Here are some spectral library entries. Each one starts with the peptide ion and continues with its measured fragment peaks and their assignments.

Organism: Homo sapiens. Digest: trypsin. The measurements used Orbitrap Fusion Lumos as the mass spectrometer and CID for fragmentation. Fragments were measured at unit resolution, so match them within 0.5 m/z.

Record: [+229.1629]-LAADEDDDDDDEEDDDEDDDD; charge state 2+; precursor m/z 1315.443
478.99 : 8 <y4>
600.21 : 8 <b4>
705.05 : 9 <y6-H2O>
729.25 : 11 <b5>
820.06 : 9 <y7-H2O>
844.27 : 11 <b6>
845.26 : 10
935.08 : 8 <y8-H2O>
953.06 : 24 <y8>
954.24 : 17 <y8 isotope>
959.27 : 12 <b7>
960.34 : 11
1074.33 : 13 <b8>
1075.32 : 11
1082.28 : 33 <y9>
1083.28 : 23 <y9 isotope>
1189.41 : 16 <b9>
1190.41 : 13 <b9 isotope>
1211.26 : 12 <y10>
1212.27 : 9 <y10 isotope>
1297.97 : 11
1304.48 : 15 <b10>
1305.58 : 21
1419.51 : 15 <b11>
1420.46 : 21
1442.36 : 12
1548.60 : 41 <b12>
1549.58 : 68
1550.62 : 9
1557.38 : 8
1660.63 : 8 <b13-NH3>
1672.46 : 10
1677.68 : 48 <b13>
1678.87 : 100
1787.45 : 8
1792.64 : 12 <b14>
1793.62 : 27
1902.37 : 11
1907.45 : 7 <b15>
1908.89 : 29
Chance of being right: 0.99